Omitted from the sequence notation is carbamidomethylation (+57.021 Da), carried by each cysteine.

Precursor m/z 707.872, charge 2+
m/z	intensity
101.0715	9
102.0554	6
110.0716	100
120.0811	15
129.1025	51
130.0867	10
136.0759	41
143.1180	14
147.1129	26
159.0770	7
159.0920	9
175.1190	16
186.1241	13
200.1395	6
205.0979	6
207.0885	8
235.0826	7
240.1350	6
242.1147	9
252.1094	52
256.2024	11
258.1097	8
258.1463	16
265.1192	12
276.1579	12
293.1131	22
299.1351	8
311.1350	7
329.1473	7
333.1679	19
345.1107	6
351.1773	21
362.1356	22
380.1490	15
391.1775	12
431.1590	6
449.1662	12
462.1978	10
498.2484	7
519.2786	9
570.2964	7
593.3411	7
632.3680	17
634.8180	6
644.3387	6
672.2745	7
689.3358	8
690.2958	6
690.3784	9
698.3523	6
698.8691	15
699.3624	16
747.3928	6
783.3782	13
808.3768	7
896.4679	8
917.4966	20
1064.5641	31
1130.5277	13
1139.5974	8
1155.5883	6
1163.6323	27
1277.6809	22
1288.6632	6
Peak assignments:
Imm-E: 102.06
Imm-H: 110.07
Imm-F: 120.08
y1-H2O: 129.10
y1-NH3: 130.09
y1: 147.11
internal FG: 205.10
b2-NH3: 235.08
b2: 252.11
y2-H2O: 258.15
y2: 276.16
b3-H2O: 333.17
b3: 351.18
y3: 391.18
b4: 498.25
y4: 519.28
b10 2+: 570.30
y5: 632.37
b11 2+: 634.82
p-H2O 2+: 698.87
p-NH3 2+: 699.36
y6: 747.39
b7: 783.38
b8: 896.47
y8: 917.50
y9: 1064.56
b10: 1139.60
y10: 1163.63
y11: 1277.68
Suggested sequence: HNVFGLDLKDEK (99%)
Modified residues: none; Theoretical neutral mass: 1413.7252 Da; Intensity explained: 61%; Source protein: Probable ATP-dependent RNA helicase DDX10 (DDX10, Q13206); Location: 641-652; Protein's organism: Homo sapiens

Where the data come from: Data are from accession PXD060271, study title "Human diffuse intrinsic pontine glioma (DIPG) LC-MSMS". The sample under study is from Homo sapiens. The sample: material: cells; extract: anti-Flag immunoprecipitation. Cleaved with trypsin. MS/MS on Q Exactive HF, fragmentation by HCD.